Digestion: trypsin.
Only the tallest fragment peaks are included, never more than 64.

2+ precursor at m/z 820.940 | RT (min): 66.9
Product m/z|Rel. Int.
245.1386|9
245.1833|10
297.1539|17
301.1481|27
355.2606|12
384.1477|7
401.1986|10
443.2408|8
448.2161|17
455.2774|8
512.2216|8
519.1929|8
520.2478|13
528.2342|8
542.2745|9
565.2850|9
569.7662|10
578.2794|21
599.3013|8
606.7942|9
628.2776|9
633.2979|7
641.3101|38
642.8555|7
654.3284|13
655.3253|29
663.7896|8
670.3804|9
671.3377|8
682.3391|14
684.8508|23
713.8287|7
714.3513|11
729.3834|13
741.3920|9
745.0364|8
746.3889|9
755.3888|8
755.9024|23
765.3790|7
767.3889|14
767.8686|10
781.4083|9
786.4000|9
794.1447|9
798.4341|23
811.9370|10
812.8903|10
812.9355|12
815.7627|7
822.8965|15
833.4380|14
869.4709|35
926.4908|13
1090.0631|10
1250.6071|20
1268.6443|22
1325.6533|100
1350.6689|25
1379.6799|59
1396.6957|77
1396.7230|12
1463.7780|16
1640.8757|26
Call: KLLDEAQAGDNIGALL (prob. 0.99)
Modifications: none
Elemental formula: C71H121N19O25
Termini: one end was not made by the enzyme
Residues the ladder does not order: K1-A6, D10-N11
Peak assignments:
- y2, 245.1833
- b11-NH3^2+, 569.7662
- b11^2+, 578.2794
- b13-H2O^2+, 654.3284
- b6, 670.3804
- b15-H2O^2+, 746.3889
- b15^2+, 755.3888
- b7-NH3, 781.4083
- b7, 798.4341
- p-H2O^2+, 811.9370
- b8, 869.4709
- b9, 926.4908
- b12-H2O, 1250.6071
- b12, 1268.6443
- b13, 1325.6533
- b14-NH3, 1379.6799
- b14, 1396.6957
- p, 1640.8757